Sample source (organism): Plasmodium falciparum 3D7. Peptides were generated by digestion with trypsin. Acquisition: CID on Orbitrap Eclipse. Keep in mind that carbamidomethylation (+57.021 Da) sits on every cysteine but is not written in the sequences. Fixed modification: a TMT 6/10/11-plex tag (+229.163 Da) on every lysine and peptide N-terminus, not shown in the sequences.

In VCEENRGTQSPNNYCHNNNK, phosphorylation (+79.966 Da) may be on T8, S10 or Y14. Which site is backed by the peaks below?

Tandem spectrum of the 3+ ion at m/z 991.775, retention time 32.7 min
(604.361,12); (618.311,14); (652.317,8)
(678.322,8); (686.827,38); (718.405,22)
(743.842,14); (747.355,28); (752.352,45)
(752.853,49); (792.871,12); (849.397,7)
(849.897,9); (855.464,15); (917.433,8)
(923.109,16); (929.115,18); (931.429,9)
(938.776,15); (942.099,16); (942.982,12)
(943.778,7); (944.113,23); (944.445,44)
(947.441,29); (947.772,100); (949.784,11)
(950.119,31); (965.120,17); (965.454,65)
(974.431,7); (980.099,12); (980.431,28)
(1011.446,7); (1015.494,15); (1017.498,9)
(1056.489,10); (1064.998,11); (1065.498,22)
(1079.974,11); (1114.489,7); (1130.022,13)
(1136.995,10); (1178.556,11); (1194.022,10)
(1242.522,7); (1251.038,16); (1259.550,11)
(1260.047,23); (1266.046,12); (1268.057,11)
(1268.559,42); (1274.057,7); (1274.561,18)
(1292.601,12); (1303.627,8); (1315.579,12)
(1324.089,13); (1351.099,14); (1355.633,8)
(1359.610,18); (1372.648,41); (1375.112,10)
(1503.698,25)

S10 is the modified position, so the peptide reads VCEENRGTQS(+79.97)PNNYCHNNNK. Localization to S10 is in line with b9++ at 652.317 and b9 at 1303.627; localization to T8 is not. For y10++ at 752.352, y8 at 1292.601 and y10 at 1503.698, S10 gives a match and placement on Y14 gives none.

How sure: 99%
Peak labels: y3 604.361, b3 618.311, b9++ 652.317, b10-H3PO4++ 686.827, y4 718.405, y10-NH3++ 743.842, b4 747.355, y10++ 752.352, y10++ 13C 752.853, b13-H3PO4++ 849.397, b13-H3PO4++ 13C 849.897, y5 855.464, y6 1015.494, b6 1017.498, y16-H3PO4++ 1064.998, y16-H3PO4++ 13C 1065.498, y7 1178.556, y19-H3PO4++ 1274.057, y19-H3PO4++ 13C 1274.561, y8 1292.601, b9 1303.627, b10-H3PO4 1372.648, y10 1503.698